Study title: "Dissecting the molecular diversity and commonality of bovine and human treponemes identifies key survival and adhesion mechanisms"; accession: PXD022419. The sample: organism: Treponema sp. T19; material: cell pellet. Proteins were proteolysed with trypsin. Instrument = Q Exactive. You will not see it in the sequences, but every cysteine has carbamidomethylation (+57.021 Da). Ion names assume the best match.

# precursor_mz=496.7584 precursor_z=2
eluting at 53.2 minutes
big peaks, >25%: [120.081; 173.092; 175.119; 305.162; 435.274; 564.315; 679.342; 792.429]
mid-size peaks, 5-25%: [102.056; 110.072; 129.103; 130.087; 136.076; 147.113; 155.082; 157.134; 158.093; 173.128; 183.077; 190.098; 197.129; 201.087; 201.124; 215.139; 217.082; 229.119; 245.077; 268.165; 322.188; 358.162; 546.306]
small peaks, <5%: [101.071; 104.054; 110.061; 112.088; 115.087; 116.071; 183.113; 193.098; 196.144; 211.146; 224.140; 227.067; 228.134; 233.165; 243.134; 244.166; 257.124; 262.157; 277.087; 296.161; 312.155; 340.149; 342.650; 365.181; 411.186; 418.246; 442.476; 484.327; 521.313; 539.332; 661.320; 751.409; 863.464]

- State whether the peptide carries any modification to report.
  No, none.

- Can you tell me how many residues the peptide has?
  The peptide has 8 residues.

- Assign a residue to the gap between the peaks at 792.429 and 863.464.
  The difference is 71.035, which corresponds to alanine (A), residue mass 71.037.

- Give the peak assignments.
  y1 +R	175.119
y2 +F	322.188
y3 +I	435.274
y4 +E	564.315
y5 +D	679.342
y6 +I	792.429
y7 +A	863.464
b2 +EA	201.087
y1-NH3	158.093
y2-NH3	305.162
y3-NH3	418.246
y4-H2O	546.306
b2-H2O	183.077
b3-H2O	296.161
b4-H2O	411.186
a1	102.056
a2	173.092
ID-CO internal	201.124
EI-CO internal	215.139
DE-CO internal	217.082
DE-H2O internal	227.067
ID internal	229.119
EI internal	243.134
DE internal	245.077
IDE-H2O internal	340.149
IDE internal	358.162
imm R-NH3	112.088
imm F	120.081

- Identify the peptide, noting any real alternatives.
  EAIDEIFR (0.99)

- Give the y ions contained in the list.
  y1, y2, y3, y4, y5, y6 and y7.